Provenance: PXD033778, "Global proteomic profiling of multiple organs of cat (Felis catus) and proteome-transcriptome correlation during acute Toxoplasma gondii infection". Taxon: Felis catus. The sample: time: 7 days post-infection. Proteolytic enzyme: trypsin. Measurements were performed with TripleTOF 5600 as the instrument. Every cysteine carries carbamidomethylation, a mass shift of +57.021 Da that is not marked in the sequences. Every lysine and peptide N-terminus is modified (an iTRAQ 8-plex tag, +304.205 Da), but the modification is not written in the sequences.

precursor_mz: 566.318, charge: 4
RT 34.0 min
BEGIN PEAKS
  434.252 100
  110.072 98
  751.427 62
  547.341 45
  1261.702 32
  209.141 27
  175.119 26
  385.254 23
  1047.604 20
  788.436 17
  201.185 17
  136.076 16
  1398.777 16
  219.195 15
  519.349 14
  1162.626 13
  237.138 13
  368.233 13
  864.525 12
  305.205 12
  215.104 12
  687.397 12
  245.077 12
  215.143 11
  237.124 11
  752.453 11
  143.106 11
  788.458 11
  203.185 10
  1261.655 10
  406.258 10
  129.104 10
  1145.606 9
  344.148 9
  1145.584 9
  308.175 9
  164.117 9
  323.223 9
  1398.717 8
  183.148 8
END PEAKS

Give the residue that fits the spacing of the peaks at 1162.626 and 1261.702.
It works out to 99.076, which fits valine (V) (residue mass 99.068).

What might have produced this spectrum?
ELFGIHVDEITYRPLR
Certainty: 0.99

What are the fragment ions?
110.07 -> Imm-H, 136.08 -> Imm-Y, 175.12 -> y1, 209.14 -> internal HV-CO, 215.10 -> internal VD, 237.14 -> internal HV, 245.08 -> internal DE, 308.18 -> internal GIH, 344.15 -> internal VDE, 368.23 -> y3-NH3, 385.25 -> y3, 406.26 -> a1, 434.25 -> b1, 519.35 -> a2, 547.34 -> b2, 687.40 -> y5-NH3, 751.43 -> b4, 788.44 -> y6-NH3, 864.53 -> b5, 1047.60 -> y8, 1145.58 -> y9-NH3, 1162.63 -> y9, 1261.70 -> y10

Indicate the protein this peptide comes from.
Iron hydrogenase small subunit domain-containing protein (CIAO3, A0ABI7WK47), residues 375 to 390.

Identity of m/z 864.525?
What appears at m/z 864.525 is b5, namely the first 5 residues (ELFGI), charge 1+.